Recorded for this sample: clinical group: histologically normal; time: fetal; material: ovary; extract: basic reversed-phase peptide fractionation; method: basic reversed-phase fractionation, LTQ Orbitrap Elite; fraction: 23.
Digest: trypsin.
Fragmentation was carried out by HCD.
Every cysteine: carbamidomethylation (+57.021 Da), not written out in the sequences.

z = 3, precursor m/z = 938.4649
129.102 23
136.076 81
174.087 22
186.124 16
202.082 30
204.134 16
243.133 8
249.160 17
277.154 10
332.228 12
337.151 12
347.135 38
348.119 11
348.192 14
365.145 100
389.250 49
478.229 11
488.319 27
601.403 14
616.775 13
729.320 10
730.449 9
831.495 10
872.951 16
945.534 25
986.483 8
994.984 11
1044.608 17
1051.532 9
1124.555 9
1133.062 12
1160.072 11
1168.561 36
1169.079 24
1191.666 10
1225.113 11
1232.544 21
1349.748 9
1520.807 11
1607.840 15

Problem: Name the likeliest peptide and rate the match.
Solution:
1. NSYIAYIEDHSGNGTFVNTELVGKGK - 0.99

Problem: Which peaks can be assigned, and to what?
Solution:
129.102 y1-H2O
136.076 immonium Y
174.087 a2
186.124 y2-H2O
202.082 b2
204.134 y2
243.133 int(IE)
249.160 int(YI-CO)
277.154 int(YI)
332.228 y3
337.151 a3
347.135 b3-H2O
348.119 b3-NH3
348.192 int(YIA)
365.145 b3
389.250 y4
478.229 b4
488.319 y5
601.403 y6
730.449 y7
831.495 y8
872.951 y17++
945.534 y9
986.483 y19-NH3++
994.984 y19++
1044.608 y10
1051.532 y20++
1124.555 y21-NH3++
1133.062 y21++
1160.072 y22-NH3++
1191.666 y11
1225.113 y23++
1349.748 y13
1520.807 y15
1607.840 y16

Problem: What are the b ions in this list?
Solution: b2, b3 and b4.

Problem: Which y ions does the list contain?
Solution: y2, y3, y4, y5, y6, y7, y8, y9, y10, y11, y13, y15, y16, y17, y19, y20, y21 and y23.